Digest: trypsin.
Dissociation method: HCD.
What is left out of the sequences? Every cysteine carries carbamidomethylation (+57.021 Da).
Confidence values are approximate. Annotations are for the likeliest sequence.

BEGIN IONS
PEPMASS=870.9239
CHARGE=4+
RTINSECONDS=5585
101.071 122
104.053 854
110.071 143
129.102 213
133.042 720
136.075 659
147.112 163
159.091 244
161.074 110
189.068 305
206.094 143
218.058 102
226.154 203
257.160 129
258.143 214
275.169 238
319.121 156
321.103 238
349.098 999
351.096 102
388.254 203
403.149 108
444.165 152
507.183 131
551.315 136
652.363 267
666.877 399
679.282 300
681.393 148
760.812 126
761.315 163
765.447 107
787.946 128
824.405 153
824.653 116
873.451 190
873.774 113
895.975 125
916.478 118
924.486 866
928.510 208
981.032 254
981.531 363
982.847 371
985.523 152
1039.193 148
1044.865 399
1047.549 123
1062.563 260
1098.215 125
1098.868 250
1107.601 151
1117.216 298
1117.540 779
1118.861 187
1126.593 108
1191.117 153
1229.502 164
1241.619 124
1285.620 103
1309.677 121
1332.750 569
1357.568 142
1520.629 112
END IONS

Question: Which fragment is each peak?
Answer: 147.112: y1 | 275.169: y2 | 388.254: y3 | 551.315: y4 | 652.363: y5 | 765.447: y6 | 1107.601: y9 | 1332.750: y11 | 666.877: y11^2+ | 787.946: y13^2+ | 895.975: y15^2+ | 924.486: y16^2+ | 981.032: y17^2+ | 1062.563: y18^2+ | 1126.593: y19^2+ | 1191.117: y20^2+ | 982.847: y25^3+ | 1044.865: y26^3+ | 1098.215: y27^3+ | 1117.216: y28^3+ | 189.068: b2 | 349.098: b3 | 1229.502: b10 | 1357.568: b11 | 679.282: b11^2+ | 1520.629: b12 | 760.812: b12^2+ | 129.102: y1-18 | 257.160: y2-18 | 258.143: y2-17 | 161.074: a2 | 321.103: a3 | 218.058: int GC | 226.154: int PK | 681.393: int PKNDLI | 101.071: immonium Q | 104.053: immonium M | 110.071: immonium H | 133.042: immonium C(cam) | 136.075: immonium Y | 159.091: immonium W | 761.315: b12^2+ 13C | 981.531: y17^2+ 13C

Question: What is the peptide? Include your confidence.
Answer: MGCWSIEHVEQYLGTDELPKNDLITYLQK
How sure: very strong

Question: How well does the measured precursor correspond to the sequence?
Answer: The calculated m/z equals 870.9258; accordingly, the error equals -2.2 ppm.

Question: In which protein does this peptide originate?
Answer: E3 ubiquitin-protein ligase HECTD1 (HECTD1, Q9ULT8), residues 1891 to 1919.

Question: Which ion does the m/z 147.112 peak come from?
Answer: The ion y1 gives the peak at m/z 147.112; it corresponds to the last residue (K), charge 1+.